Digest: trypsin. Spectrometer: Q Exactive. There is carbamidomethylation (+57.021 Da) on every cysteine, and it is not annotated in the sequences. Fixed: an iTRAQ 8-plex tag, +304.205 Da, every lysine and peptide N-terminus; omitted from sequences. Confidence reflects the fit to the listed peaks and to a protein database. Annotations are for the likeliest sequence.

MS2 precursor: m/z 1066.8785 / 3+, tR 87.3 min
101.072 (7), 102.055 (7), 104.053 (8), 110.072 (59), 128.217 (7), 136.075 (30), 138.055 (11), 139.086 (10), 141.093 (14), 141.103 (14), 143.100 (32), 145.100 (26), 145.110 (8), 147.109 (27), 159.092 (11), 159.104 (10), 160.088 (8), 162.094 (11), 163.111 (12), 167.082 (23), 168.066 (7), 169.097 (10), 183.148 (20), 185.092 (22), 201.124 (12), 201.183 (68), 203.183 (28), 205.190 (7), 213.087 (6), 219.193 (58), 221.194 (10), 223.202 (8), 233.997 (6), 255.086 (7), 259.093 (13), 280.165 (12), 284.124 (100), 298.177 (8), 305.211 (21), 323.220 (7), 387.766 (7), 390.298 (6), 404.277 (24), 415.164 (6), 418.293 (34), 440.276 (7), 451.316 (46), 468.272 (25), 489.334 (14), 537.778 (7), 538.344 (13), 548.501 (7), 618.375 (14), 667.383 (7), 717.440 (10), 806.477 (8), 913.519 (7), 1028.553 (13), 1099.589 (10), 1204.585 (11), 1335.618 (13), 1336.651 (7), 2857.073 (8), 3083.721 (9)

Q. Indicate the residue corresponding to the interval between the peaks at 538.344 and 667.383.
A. Delta = 129.039; match: glutamate (E) (residue mass 129.043).

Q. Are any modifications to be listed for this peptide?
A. No, nothing to report.

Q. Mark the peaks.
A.
imm(E): 102.06
imm(M): 104.05
cleaved tag: 305.21
a1: 390.30
b1: 418.29
y1: 451.32
b2: 489.33
y2: 538.34
b3: 618.38
y3: 667.38
b4: 717.44
y5: 913.52
y6: 1028.55
y7: 1099.59
b8: 1204.59
b9: 1335.62

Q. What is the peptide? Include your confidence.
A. IAEVENDEMPADLPSLAADFVESK, probability 99%

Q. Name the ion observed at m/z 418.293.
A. m/z 418.293 is identified as b1, representing the first residue (I), charge 1+.

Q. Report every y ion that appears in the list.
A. y1, y2, y3, y5, y6 and y7.

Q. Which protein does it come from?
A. Albumin (ALB, P02768), residues 314 to 337.